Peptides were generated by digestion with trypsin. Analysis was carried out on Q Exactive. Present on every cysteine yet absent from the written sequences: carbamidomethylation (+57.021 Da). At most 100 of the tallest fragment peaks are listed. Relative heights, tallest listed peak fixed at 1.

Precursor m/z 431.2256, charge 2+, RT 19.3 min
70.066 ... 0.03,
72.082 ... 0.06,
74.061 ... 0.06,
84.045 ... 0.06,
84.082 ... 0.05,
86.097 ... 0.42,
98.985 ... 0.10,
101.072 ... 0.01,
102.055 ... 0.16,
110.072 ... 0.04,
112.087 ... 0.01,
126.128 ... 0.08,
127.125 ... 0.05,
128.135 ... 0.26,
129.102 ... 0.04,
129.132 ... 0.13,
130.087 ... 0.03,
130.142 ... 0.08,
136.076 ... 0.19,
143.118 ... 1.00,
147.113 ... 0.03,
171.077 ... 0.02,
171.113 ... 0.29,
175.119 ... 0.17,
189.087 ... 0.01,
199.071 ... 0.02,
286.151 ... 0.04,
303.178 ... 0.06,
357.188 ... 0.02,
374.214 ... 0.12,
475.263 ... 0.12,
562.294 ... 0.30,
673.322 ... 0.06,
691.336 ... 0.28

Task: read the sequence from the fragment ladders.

Taking the precursor at m/z 431.2256 with its charge of 2+, we get a neutral mass of 860.437 Da.

The y ladder begins at 19.018 (water plus a proton) and is read from the C-terminus:
y1 175.119: +156.101 = R
y2 303.178: +128.059 = Q
y3 374.214: +71.036 = A
y4 475.263: +101.049 = T
y5 562.294: +87.031 = S
y6 691.336: +129.042 = E
Final y -> MH+: 170.11 = possibly A + V, or G + L/I

What the steps support is [gap 170.11]ESTAQR; they leave the rest open.

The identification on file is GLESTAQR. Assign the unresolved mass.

GL accounts for the 170.11 gap (calc. 170.106).
The peptide's calculated mass is 860.435 Da.

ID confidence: 0.99
Peak labels:
mz,ion
175.119,y1+
303.178,y2+
374.214,y3+
475.263,y4+
562.294,y5+
691.336,y6+
171.113,b2+
286.151,y2-NH3+
357.188,y3-NH3+
673.322,y6-H2O+
143.118,a2+
171.077,internal-ST-H2O
189.087,internal-ST
74.061,immonium T
84.045,immonium E-H2O
86.097,immonium L/I
101.072,immonium Q
102.055,immonium E
112.087,immonium R-NH3